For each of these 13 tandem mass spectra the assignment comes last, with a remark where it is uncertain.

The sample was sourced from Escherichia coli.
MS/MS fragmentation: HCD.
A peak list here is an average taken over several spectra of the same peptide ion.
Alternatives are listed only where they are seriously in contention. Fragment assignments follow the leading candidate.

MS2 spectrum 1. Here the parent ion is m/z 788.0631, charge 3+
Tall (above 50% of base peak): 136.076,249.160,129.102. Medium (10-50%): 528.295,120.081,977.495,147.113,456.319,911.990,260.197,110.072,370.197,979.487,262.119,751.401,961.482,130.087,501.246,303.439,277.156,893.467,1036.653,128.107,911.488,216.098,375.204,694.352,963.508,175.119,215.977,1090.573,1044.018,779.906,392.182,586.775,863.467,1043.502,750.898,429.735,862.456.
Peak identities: 147.113: y1, 260.197: y2, 456.319: y4, 694.352: y12++, 750.898: y13++, 893.467: y16++, 277.156: b2, 392.182: b3, 129.102: y1-H2O, 130.087: y1-NH3, 977.495: y18-NH3++, 249.160: a2, 110.072: Imm-H, 136.076: Imm-Y
Candidates:
  YLDNADAVLAM(+15.99)YHDQGLPVLK (90%)
Mods: oxidation on M11 | Share of listed intensity explained: 49% | Bond coverage: 8 of 20 | Protein: 4-hydroxythreonine-4-phosphate dehydrogenase (pdxA, P19624) | Organism: Escherichia coli

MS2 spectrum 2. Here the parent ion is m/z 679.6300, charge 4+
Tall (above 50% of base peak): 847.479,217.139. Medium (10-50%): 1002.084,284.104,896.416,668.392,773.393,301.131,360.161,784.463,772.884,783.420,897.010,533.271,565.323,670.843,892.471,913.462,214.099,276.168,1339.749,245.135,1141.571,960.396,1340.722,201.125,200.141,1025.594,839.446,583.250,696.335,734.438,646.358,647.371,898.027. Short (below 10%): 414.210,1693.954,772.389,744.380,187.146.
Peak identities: 784.463: y7, 1025.594: y9, 1339.749: y11, 734.438: y12++, 1693.954: y14, 847.479: y14++, 565.323: y14+++, 897.010: y15++, 1002.084: y17++, 668.392: y17+++, 301.131: b2, 414.210: b3, 284.104: b2-NH3, 583.250: b5-NH3, 696.335: b6-NH3, 201.125: internal-VT
Candidates:
  WNLADLPIVPEKWQLQPRPSVTK (90%)
Mods: none | Share of listed intensity explained: 48% | Bond coverage: 9 of 22 | Protein: DNA topoisomerase 3 (topB, P14294) | Organism: Escherichia coli

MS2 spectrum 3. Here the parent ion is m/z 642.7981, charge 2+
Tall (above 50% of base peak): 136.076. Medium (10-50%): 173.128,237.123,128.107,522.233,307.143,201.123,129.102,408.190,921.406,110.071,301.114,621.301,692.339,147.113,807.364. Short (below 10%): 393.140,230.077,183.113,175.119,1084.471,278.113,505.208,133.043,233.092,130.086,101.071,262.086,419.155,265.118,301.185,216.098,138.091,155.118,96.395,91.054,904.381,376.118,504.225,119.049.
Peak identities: 147.113: y1, 307.143: y2, 408.190: y3, 522.233: y4, 621.301: y5, 692.339: y6, 807.364: y7, 921.406: y8, 1084.471: y9, 201.123: b2, 129.102: y1-H2O, 130.086: y1-NH3, 504.225: y4-H2O, 505.208: y4-NH3, 904.381: y8-NH3, 183.113: b2-H2O, 173.128: a2, 216.098: internal-NT, 230.077: internal-ND, 237.123: internal-TY-CO, 262.086: internal-TC(+57.02), 265.118: internal-TY, 278.113: internal-YN, 301.114: internal-NDA, 393.140: internal-YND, 133.043: Imm-C(cam), 136.076: Imm-Y
Candidates:
  VTYNDAVNTC(+57.02)K (99%)
Mods: carbamidomethylation on C10 | Share of listed intensity explained: 81% | Bond coverage: 9 of 10

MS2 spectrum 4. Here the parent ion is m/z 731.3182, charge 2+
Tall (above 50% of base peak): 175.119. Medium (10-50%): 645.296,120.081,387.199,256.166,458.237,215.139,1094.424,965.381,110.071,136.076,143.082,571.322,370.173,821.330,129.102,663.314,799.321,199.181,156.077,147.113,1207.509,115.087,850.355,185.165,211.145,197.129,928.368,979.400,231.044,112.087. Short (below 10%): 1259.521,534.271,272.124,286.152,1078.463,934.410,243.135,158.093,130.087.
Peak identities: 175.119: y1, 534.271: y4, 663.314: y5, 645.296: y10++, 272.124: b3, 799.321: b7, 928.368: b8, 158.093: y1-NH3, 286.152: y2-H2O, 112.087: Imm-R-NH3, 136.076: Imm-Y
Candidates:
  GDVLNYDEVMER, carrying a sodium ion in place of a proton (+21.982 Da) at an undetermined site (90%)
Protein: Formate acetyltransferase 1 (pflB, P09373) | Organism: Escherichia coli

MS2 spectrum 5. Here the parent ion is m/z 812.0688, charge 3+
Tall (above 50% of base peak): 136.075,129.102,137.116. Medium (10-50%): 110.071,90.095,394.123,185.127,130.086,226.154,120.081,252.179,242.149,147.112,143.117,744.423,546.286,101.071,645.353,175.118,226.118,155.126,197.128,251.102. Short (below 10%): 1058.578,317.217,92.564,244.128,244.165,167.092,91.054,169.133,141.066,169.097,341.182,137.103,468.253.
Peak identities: 147.112: y1, 317.217: y3, 546.286: y5, 645.353: y6, 744.423: y7, 1058.578: y10, 394.123: b3, 129.102: y1-H2O, 130.086: y1-NH3, 251.102: a2, 242.149: internal-AVA, 341.182: internal-DPK, 101.071: Imm-Q, 136.075: Imm-Y
Candidates:
  YDDACDPKQAVAVAN(+0.98)KVVNDGIK (90%)
Mods: deamidation on N15 | Share of listed intensity explained: 51% | Bond coverage: 7 of 22 | Protein: Leu/Ile/Val-binding protein (livJ, P0AD96) | Organism: Escherichia coli

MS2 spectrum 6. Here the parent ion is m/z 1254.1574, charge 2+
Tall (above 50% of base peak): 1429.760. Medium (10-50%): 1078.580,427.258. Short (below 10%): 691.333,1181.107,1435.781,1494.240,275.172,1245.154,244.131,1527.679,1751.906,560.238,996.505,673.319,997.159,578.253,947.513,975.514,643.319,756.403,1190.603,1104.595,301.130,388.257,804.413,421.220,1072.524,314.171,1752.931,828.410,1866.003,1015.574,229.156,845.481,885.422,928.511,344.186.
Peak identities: 975.514: y8, 1435.781: y12, 1751.906: y15, 301.130: b2, 643.319: b5, 756.403: b6, 1072.524: b9, 1181.107: b20++, 244.131: y2-H2O, 1245.154: precursor-H2O++, 1752.931: y15 M+1
Candidates:
  YHTQLLGQMPLHISLREDLDK (90%)
Mods: none | Share of listed intensity explained: 17% | Bond coverage: 6 of 20 | Protein: Iron-sulfur cluster carrier protein (mrp, P0AF08) | Organism: Escherichia coli

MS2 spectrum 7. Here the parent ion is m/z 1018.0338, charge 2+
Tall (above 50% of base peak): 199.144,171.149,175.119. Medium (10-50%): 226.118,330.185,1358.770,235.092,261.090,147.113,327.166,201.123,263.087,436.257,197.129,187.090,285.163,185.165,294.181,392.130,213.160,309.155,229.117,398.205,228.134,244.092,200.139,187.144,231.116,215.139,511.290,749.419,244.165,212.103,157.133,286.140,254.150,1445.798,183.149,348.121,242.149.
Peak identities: 147.113: y1, 294.181: y2, 436.257: y4, 749.419: y7, 1358.770: y13, 1445.798: y14, 199.144: b2, 330.185: b3, 171.149: a2, 309.155: internal-PQT-H2O, 327.166: internal-PQT, 348.121: internal-MES, 392.130: internal-MME, 398.205: internal-PQTA, 511.290: internal-PQTAL
Candidates:
  VVMMESPQTALVEAIAAFK (90%)
Mods: none | Share of listed intensity explained: 45% | Bond coverage: 8 of 18

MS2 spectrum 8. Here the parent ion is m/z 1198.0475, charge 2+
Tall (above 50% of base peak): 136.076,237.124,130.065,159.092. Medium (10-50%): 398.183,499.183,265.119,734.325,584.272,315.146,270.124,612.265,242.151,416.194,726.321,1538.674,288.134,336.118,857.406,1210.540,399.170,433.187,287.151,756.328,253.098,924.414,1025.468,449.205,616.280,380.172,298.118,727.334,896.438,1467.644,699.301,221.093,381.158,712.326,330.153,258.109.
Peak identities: 616.280: y4, 221.093: b2, 499.183: b4, 612.265: b5, 699.301: b6, 756.328: b7, 924.414: b9, 1025.468: b10, 1210.540: b12, 1467.644: b14, 1538.674: b15, 726.321: y5-H2O, 584.272: a5, 237.124: internal-TY-CO, 242.151: internal-IQ, 258.109: internal-QE, 265.119: internal-TY, 270.124: internal-WT-H2O, 287.151: internal-QW-CO, 288.134: internal-WT, 315.146: internal-QW, 336.118: internal-GYD, 398.183: internal-QWT-H2O, 416.194: internal-QWT, 449.205: internal-GYDI, 136.076: Imm-Y, 159.092: Imm-W, 727.334: y5-H2O M+1
Candidates:
  YGYDISGPATNAQEAIQWTYF (99%)
Mods: none | Share of listed intensity explained: 77% | Bond coverage: 11 of 20 | Protein: Formate acetyltransferase 1 (pflB, P09373) | Organism: Escherichia coli

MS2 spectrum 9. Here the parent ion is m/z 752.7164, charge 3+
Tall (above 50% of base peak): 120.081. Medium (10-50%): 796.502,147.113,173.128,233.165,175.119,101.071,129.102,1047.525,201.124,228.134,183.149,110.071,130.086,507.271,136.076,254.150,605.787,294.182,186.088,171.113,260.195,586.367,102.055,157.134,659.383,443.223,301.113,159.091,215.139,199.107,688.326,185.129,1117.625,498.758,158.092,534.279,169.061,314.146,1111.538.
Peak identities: 147.113: y1, 260.195: y2, 1117.625: y10, 186.088: b2, 314.146: b3, 129.102: y1-H2O, 130.086: y1-NH3, 169.061: b2-NH3, 158.092: a2, 301.113: internal-AND, 101.071: Imm-Q, 120.081: Imm-F
Candidates:
  ANQFLGM(+15.99)EPLPTFIANDVIK with a sodium ion in place of a proton (+21.982 Da); the site is not settled (90%)
Protein: NADPH:quinone oxidoreductase MdaB (mdaB, P0AEY5) | Organism: Escherichia coli

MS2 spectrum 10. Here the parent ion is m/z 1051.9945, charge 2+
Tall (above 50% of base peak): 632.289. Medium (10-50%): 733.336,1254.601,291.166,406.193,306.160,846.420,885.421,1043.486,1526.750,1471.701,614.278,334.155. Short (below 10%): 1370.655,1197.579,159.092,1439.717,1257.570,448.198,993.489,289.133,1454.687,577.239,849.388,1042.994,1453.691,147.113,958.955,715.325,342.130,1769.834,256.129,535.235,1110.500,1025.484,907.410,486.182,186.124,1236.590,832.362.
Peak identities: 406.193: y4, 1254.601: y12, 1439.717: y14, 1526.750: y15, 1769.834: y17, 885.421: y17++, 958.955: y18++, 334.155: b2, 448.198: b3, 577.239: b4, 849.388: b7, 1236.590: y12-H2O, 832.362: b7-NH3, 306.160: a2, 1042.994: precursor-H2O++, 1043.486: precursor-NH3++, 159.092: Imm-W
Candidates:
  WFNESKGFGFITPADGSKD (90%)
Mods: none | Share of listed intensity explained: 36% | Bond coverage: 7 of 18 | Protein: Cold shock-like protein CspC (cspC, P0A9Y6) | Organism: Escherichia coli

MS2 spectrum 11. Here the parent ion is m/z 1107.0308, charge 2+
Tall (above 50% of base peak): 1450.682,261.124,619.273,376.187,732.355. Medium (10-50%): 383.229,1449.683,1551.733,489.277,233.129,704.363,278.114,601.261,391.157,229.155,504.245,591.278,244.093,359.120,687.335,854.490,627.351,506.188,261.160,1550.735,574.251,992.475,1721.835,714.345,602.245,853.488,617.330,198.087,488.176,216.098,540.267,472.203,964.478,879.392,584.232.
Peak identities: 591.278: y10++, 1450.682: y13, 1551.733: y14, 1721.835: y16, 278.114: b2
Candidates:
  YNITGITPGDDYAAMN(+0.98)QVLR (80%)
  YNITGITPGDDYAAMNQ(+0.98)VLR (5%)
Protein: UvrABC system protein C (uvrC, P0A8G0) | Organism: Escherichia coli

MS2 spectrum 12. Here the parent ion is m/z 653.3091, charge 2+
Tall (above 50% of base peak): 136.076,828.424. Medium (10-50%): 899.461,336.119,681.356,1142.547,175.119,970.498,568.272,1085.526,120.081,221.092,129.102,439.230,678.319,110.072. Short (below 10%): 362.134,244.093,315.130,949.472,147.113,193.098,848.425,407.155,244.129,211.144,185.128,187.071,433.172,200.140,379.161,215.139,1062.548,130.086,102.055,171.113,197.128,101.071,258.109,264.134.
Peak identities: 175.119: y1, 439.230: y3, 568.272: y4, 681.356: y5, 828.424: y6, 899.461: y7, 970.498: y8, 1085.526: y9, 1142.547: y10, 221.092: b2, 336.119: b3, 407.155: b4, 193.098: a2, 379.161: a4, 187.071: internal-DA, 244.093: internal-GDA, 258.109: internal-DAA, 315.130: internal-GDAA, 102.055: Imm-E, 120.081: Imm-F, 136.076: Imm-Y
Candidates:
  YGDAAFLEYTR (99%)
Mods: none | Share of listed intensity explained: 77% | Bond coverage: 9 of 10

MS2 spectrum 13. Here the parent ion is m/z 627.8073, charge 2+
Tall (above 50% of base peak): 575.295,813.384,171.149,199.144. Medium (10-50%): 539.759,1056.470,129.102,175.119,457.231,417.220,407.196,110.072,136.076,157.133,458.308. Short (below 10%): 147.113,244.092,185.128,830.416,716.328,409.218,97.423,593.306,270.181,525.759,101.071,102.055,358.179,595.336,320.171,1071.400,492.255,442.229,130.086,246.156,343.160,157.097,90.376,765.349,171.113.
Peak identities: 175.119: y1, 417.220: y4, 716.328: y7, 813.384: y8, 407.196: y8++, 1056.470: y11, 199.144: b2, 270.181: b3, 442.229: b5, 171.149: a2, 171.113: internal-VA, 244.092: internal-AGD, 343.160: internal-VAGD, 101.071: Imm-Q
Candidates:
  VVAGDPSPDGQGR (99%)
Mods: none | Share of listed intensity explained: 50% | Bond coverage: 6 of 12 | Protein: Proline--tRNA ligase (proS, P16659) | Organism: Escherichia coli